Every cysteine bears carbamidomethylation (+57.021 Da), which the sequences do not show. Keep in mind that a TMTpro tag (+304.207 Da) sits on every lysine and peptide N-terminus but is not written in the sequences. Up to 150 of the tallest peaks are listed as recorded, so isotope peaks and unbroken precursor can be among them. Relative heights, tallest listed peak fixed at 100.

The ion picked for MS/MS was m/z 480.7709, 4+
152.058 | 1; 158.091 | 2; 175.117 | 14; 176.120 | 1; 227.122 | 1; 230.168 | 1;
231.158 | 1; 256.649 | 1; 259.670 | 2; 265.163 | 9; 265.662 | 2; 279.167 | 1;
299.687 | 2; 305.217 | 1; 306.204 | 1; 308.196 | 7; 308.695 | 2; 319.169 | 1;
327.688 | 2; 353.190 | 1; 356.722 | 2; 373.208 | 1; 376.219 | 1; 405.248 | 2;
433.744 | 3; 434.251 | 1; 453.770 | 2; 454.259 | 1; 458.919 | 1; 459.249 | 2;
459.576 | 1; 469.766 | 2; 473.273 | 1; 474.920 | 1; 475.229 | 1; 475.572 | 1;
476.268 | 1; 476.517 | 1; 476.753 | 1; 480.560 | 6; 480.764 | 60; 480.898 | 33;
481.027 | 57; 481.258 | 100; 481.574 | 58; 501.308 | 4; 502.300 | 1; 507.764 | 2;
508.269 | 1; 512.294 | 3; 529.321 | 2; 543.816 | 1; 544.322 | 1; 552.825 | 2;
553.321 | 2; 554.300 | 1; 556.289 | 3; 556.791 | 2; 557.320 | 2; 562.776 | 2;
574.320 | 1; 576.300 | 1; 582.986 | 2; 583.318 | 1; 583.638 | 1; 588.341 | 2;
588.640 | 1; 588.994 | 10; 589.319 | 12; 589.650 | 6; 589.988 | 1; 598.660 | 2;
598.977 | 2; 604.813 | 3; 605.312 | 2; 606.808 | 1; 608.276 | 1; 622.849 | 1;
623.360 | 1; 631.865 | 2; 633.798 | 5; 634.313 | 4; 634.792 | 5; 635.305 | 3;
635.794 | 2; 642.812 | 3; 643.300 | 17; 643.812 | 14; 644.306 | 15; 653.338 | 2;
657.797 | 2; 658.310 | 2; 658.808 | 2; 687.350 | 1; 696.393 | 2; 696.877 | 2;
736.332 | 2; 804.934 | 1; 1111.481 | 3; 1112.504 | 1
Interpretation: RGPPPPPTASEPTRR
Posterior probability: 0.99
Next best: none
Modifications: only the fixed ones
Elemental formula: C77[13C]7H139N25[15N]2O24
Precursor error: -6.1 ppm
Share of listed intensity explained: 17%
Backbone bonds with an ion: 12 of 14
Order not shown by the fragments: P12-R14
Ion assignments: y1-NH3 at 158.091, y1 at 175.117, y1 M+1 at 176.120, b1++ at 231.158, y4-NH3++ at 256.649, b2++ at 259.670, y4++ at 265.163, y4++ M+1 at 265.662, b3-NH3++ at 299.687, b3++ at 308.196, b3++ M+1 at 308.695, b4++ at 356.722, y6++ at 373.208, b5++ at 405.248, b6++ at 453.770, y8++ at 459.249, precursor-H2O++++ at 476.268, precursor-NH3++++ at 476.517, b2-NH3 at 501.308, b7++ at 502.300, y9++ at 507.764, y9++ M+1 at 508.269, y4-NH3 at 512.294, y4 at 529.321, b8-H2O++ at 543.816, b8-NH3++ at 544.322, b8++ at 552.825, b8++ M+1 at 553.321, y10++ at 556.289, y10++ M+1 at 556.791, b9++ at 588.341, y11++ at 604.813, y11++ M+1 at 605.312, b10-H2O++ at 622.849, b10-NH3++ at 623.360, b10++ at 631.865, y12++ at 653.338, b11++ at 696.393

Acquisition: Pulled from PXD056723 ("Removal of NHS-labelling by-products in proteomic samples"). The study's record names Homo sapiens and Bos taurus. Conditions of this sample: strain: Expi293; material: cell line tryptic peptides; treatment: Tris quench. Peptides were generated by digestion with trypsin. Fragmentation: HCD; instrument: Orbitrap Ascend.